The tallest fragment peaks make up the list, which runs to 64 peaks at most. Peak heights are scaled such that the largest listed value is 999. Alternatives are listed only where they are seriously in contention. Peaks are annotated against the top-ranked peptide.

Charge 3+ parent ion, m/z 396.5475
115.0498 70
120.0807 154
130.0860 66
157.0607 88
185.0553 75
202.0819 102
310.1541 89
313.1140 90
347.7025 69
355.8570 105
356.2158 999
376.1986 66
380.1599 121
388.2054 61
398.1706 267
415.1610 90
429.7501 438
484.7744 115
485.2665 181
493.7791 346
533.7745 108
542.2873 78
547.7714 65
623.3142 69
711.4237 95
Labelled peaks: y6 at 711.4237 | y6^2 at 356.2158 | y7^2 +F at 429.7501 | y8^2 +Q at 493.7791 | b2 +SN at 202.0819 | y6-NH3^2 at 347.7025 | y8-H2O^2 at 484.7744 | y8-NH3^2 at 485.2665 | y9-NH3^2 at 542.2873 | b2-NH3 at 185.0553 | b3-NH3 at 313.1140 | imm. F at 120.0807
Suggested sequence: SNQFPSVRPR
Reliability: 90%
Modified residues: none; Monoisotopic mass: 1186.6207 Da; Precursor mass error: -0.0 ppm; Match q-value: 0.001; Precursor neutral mass: 1186.621 Da

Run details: Conditions of this sample: material: biological traces on historical clothing; extract: SDS-PAGE single band, trypsin digest. The proteins were cleaved with trypsin. Acquired on Orbitrap Astral.